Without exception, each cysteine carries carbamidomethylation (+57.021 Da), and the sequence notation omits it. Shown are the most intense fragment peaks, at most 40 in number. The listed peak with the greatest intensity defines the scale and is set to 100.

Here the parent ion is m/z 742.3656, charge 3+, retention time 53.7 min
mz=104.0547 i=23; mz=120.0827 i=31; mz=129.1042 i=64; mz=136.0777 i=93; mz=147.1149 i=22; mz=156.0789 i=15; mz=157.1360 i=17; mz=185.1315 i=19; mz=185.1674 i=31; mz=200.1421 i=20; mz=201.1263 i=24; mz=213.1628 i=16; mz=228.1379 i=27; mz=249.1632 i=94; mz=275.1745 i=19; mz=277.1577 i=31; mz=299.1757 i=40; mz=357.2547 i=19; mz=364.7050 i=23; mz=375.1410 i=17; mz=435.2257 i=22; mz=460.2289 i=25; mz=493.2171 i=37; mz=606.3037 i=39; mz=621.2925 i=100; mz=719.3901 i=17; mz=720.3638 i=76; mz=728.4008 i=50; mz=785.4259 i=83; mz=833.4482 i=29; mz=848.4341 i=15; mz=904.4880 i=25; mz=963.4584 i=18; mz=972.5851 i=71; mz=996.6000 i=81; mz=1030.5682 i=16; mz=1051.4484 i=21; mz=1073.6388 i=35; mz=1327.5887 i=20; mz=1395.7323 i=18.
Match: LYSDFKDDLDDLGPNLEGAK [0.90]
Calculated monoisotopic mass: 2224.0536 Da
Precursor error: +9.6 ppm
Explained intensity: 40%
Bond coverage: 6 of 19
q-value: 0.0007
Source protein: Glycine/betaine ABC transporter (opuAC, A0A1D2K3G7)
Taxon: Brochothrix thermosphacta
Neutral mass: 2224.075 Da
Residues the ladder does not order: L1-Y2, S3-D11, P14-E17, G18-A19
Identified fragments: 147.1149 [y1], 275.1745 [y3], 728.4008 [y7], 364.7050 [y7++], 785.4259 [y8], 277.1577 [b2], 1327.5887 [b11], 129.1042 [y1-H2O], 200.1421 [y2-H2O], 201.1263 [y2-NH3], 249.1632 [a2], 120.0827 [immonium F], 136.0777 [immonium Y]

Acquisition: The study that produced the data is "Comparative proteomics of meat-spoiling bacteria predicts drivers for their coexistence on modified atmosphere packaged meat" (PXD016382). Conditions of this sample: material: bacterial cells; medium: meat simulation medium; time: exponential growth phase. Enzyme: trypsin. Spectra from Q Exactive HF-X, fragmentation method HCD.